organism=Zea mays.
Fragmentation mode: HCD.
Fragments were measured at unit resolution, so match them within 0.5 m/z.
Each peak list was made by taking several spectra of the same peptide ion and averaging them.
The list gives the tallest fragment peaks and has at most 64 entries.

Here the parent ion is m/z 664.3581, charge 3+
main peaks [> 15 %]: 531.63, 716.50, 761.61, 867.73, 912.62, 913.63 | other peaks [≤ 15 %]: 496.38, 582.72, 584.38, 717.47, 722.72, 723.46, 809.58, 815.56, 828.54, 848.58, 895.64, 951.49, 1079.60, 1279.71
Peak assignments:
ion	m/z
y5	716.50
y6 +V	815.56
y7 +P	912.62
y9 2+ +HD	582.72
y10 +D	1279.71
y12 2+ +LE	761.61
y14 2+ +VL	867.73
b9	1079.60
y7-NH3	895.64
b9-H2O 2+	531.63
y5 isotope	717.47
y7 isotope	913.63
Leading candidate: KEVLLEDHDPVWLELR (fairly high, 90%)
Elemental formula: C91H143N23O27
Monoisotopic mass: 1990.0524 Da
Bonds covered: 7 of 15